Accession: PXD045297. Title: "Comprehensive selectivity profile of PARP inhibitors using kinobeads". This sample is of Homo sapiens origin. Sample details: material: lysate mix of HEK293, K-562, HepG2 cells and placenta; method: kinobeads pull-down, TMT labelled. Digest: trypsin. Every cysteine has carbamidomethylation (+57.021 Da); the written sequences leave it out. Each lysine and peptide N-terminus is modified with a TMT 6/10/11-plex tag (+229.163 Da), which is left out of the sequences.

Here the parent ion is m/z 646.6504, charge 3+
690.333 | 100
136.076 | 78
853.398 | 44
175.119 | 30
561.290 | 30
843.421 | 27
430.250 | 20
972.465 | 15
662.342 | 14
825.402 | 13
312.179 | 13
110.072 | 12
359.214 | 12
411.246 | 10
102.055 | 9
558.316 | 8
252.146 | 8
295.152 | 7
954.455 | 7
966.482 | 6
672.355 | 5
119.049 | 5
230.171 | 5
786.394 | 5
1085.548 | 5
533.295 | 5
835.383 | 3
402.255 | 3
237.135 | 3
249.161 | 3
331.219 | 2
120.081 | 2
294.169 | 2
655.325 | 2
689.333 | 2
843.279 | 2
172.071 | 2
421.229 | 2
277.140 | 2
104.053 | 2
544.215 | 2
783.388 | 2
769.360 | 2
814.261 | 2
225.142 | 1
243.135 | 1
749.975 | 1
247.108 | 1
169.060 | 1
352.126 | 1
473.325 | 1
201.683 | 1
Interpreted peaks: 175.119 is y(1), 312.179 is y(2), 411.246 is y(3), 558.316 is y(4), 672.355 is y(5), 786.394 is y(6), 843.421 is y(7), 972.465 is y(8), 1085.548 is y(9), 689.333 is y(11) 2+, 359.214 is b(1), 430.250 is b(2), 561.290 is b(3), 690.333 is b(4), 853.398 is b(5), 966.482 is b(6), 294.169 is y(2)-H2O, 295.152 is y(2)-NH3, 655.325 is y(5)-NH3, 954.455 is y(8)-H2O, 835.383 is b(5)-H2O, 331.219 is a(1), 402.255 is a(2), 533.295 is a(3), 662.342 is a(4), 825.402 is a(5), 172.071 is internal GN, 237.135 is internal VH, 243.135 is internal LE, 102.055 is immonium E, 104.053 is immonium M, 110.072 is immonium H, 120.081 is immonium F, 136.076 is immonium Y, 230.171 is cleaved tag
Best match: EAMEYLEGNNFVHR (secure)
Molecular formula: C82[13C]4H129N22[15N]O26S
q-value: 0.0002
Protein match: Tyrosine-protein kinase CSK (CSK, P41240)
Position in protein: 300-313
Taxon: Homo sapiens
Measured neutral mass: 1936.929 Da